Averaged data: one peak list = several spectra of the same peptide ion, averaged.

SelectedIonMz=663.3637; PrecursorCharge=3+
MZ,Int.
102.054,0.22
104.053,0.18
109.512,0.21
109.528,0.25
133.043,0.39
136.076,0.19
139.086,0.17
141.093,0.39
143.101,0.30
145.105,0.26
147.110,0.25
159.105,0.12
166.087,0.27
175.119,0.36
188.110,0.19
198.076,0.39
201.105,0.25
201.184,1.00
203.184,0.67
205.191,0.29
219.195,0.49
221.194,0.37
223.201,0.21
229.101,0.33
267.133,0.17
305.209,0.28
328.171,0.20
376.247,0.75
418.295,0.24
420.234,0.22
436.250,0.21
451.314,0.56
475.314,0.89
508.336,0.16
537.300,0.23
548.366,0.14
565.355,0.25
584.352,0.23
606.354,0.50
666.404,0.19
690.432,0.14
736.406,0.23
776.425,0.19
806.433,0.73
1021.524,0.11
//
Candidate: [+304.2054]-AVMEAVGSC[+57.0215]LTNK[+304.2054] (confidence 0.99)
Explained intensity: 34% | Bond coverage: 7 of 12 | From protein: Serine hydroxymethyltransferase 3, chloroplastic (SHM3, Q94JQ3) | Position in protein: 117-129
Peak identities: immonium E (102.05); immonium M (104.05); immonium C(cam) (133.04); tag ion (305.21); b1 (376.25); y1 (451.31); b2 (475.31); y2 (565.36); b3 (606.35); y3 (666.40); b5 (806.43)

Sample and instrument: In terms of species, the sample is from Arabidopsis thaliana. MS/MS fragmentation: HCD.